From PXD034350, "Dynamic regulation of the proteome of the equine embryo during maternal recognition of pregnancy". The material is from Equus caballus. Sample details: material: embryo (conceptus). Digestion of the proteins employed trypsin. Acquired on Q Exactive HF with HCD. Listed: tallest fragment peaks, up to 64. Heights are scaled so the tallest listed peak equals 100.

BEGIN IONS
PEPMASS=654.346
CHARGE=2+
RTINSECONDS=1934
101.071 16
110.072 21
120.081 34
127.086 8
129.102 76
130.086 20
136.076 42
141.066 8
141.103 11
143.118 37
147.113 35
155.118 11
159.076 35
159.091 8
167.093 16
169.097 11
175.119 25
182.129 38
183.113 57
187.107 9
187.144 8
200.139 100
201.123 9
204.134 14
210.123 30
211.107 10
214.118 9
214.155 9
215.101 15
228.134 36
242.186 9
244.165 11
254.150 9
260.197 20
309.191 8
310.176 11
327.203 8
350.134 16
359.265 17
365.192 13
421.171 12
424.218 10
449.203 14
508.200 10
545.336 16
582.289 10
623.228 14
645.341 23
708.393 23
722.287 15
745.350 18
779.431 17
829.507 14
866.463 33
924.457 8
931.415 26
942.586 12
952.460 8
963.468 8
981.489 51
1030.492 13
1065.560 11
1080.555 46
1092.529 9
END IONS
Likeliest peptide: QVVDSAYE[+57.0215]VIK
Confidence: moderate, 75%
Close rivals: none close
Precursor neutral mass: 1306.677 Da
Fragment matches: 147.11 = y1, 260.20 = y2, 359.27 = y3, 708.39 = y5, 779.43 = y6, 866.46 = y7, 981.49 = y8, 1080.56 = y9, 228.13 = b2, 327.20 = b3, 129.10 = y1-H2O, 130.09 = y1-NH3, 242.19 = y2-H2O, 210.12 = b2-H2O, 211.11 = b2-NH3, 309.19 = b3-H2O, 310.18 = b3-NH3, 424.22 = b4-H2O, 582.29 = b6-H2O, 745.35 = b7-H2O, 931.42 = b8-H2O, 1030.49 = b9-H2O, 101.07 = a1, 200.14 = a2, 645.34 = parent-H2O^2+, 141.07 = int. SA-H2O, 159.08 = int. SA, 187.11 = int. VD-CO, 215.10 = int. VD, 350.13 = int. YE[+57.0215], 421.17 = int. AYE[+57.0215], 449.20 = int. YE[+57.0215]V, 136.08 = immonium Y